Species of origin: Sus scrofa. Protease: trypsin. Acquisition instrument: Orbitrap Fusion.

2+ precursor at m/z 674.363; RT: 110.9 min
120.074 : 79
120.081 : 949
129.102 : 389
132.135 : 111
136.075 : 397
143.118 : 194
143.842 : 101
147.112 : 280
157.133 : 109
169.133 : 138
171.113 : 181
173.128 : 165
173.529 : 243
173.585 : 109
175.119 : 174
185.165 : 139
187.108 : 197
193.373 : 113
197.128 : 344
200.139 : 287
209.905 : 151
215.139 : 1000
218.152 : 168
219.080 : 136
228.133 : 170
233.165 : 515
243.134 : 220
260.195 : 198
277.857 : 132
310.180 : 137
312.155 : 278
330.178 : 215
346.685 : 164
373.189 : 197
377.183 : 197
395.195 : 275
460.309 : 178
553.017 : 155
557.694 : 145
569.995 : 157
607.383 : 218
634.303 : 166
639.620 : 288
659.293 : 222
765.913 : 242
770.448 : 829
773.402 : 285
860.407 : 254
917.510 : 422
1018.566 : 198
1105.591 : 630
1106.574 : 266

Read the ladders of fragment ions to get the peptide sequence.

With m/z 674.363 and charge 2+, the precursor has a neutral mass of 1346.711 Da.

Stepping through the y ions from the C-terminus, beginning from water plus a proton (19.018):
y1 147.112: +128.094 = K
y2 260.195: +113.083 = L/I
y4 460.309: +200.114 = perhaps L/I + S, or T + V (order unknown)
y5 607.383: +147.074 = F
y6 770.448: +163.065 = Y
y7 917.510: +147.062 = F
y8 1018.566: +101.056 = T
y9 1105.591: +87.025 = S
Step from the final y ion to the whole peptide (MH+): 242.13 = perhaps E + L/I, or K + N (order unknown)

So far the sequence reads <gap 242.13>STFYF<gap 200.114>LK, with masses in place of the unread parts. L is written for L/I.

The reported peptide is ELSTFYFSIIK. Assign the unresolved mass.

242.13: EL, 242.127 by calculation
200.114: SI, 200.116 by calculation
The peptide's calculated mass is 1346.712 Da.

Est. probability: 0.99
Assignments:
y1	147.112
y2	260.195
y4	460.309
y5	607.383
y6	770.448
y7	917.510
y8	1018.566
y9	1105.591
b2	243.134
y1-18	129.102
b3-18	312.155
a2	215.139
F immonium	120.081
Y immonium	136.075